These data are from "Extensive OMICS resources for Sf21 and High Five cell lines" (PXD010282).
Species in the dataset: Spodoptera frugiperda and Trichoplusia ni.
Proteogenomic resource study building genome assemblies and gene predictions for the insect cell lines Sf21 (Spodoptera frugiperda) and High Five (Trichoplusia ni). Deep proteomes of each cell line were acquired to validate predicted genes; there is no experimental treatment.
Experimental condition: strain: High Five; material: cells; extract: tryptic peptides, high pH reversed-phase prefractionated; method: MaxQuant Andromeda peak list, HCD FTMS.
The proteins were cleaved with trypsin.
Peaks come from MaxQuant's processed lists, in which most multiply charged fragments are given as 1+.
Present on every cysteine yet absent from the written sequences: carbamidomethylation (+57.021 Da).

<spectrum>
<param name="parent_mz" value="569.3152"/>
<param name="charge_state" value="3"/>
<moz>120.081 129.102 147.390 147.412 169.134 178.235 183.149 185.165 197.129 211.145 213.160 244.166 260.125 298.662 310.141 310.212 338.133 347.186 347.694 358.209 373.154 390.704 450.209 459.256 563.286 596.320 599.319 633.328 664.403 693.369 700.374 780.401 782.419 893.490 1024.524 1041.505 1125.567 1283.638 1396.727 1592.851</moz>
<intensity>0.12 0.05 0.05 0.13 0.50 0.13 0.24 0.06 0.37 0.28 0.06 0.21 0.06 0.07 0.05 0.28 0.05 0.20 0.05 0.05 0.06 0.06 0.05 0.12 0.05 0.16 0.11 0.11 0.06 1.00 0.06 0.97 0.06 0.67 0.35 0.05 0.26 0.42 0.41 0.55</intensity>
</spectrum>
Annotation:
  244.166 y2
  358.209 y3
  459.256 y4
  596.320 y5
  298.662 y5^2+
  693.369 y6
  347.186 y6^2+
  780.401 y7
  390.704 y7^2+
  893.490 y8
  1024.524 y9
  1125.567 y10
  563.286 y10^2+
  1283.638 y12
  1396.727 y13
  1592.851 y15
  211.145 b2
  310.212 b3
  129.102 y1-H2O
  664.403 b7-H2O
  183.149 a2
  169.134 internal PV-CO
  185.165 internal VL-CO
  197.129 internal PV
  213.160 internal VL
  260.125 internal SAT
  450.209 internal PHTN
Best hit: LPVLSATMLSPHTNPK (99%)
Modifications: none
Molecular formula: C76H128N20O22S
Calculated monoisotopic mass: 1704.9233 Da
Error: +0.3 ppm
Backbone bonds with an ion: 13 of 15
Protein: Histone-lysine N-methyltransferase 2C-like (LOC113500809, A0A7E5W9Z4)
Species: Trichoplusia ni
Neutral mass: 1704.924 Da